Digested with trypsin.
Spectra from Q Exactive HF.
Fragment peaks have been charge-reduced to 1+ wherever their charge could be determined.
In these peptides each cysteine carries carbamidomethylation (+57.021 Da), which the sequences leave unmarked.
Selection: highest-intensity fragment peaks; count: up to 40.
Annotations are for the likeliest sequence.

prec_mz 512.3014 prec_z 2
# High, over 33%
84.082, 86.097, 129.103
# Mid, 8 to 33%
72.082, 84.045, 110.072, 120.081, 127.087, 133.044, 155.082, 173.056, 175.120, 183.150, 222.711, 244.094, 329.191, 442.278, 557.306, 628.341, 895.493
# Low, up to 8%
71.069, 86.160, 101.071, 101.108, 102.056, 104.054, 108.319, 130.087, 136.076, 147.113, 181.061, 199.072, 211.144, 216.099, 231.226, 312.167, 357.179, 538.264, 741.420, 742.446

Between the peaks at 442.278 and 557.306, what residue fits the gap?
The observed gap, 115.028, agrees with the residue mass of aspartate (D), 115.027.

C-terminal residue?
Arginine, written R.

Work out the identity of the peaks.
- y1 +R, 175.120
- y3 +PG, 329.191
- y4 +L, 442.278
- y5 +D, 557.306
- y6 +A, 628.341
- y7 +L, 741.420
- y9 +GP, 895.493
- y3-NH3, 312.167
- a1, 101.108
- imm K-NH3, 84.082
- imm L/I, 86.097

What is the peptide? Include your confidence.
KGPLADLPGR, 0.99

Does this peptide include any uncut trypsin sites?
1, located after K1.

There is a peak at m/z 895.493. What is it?
For m/z 895.493, the assignment is y9: the last 9 residues (GPLADLPGR), charge 1+.

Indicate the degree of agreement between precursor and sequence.
m/z calculated: 512.3009. Resulting error: +0.9 ppm.

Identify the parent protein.
RRM domain-containing protein (SMACR_01892, A0A8S8ZT56), residues 178 to 187.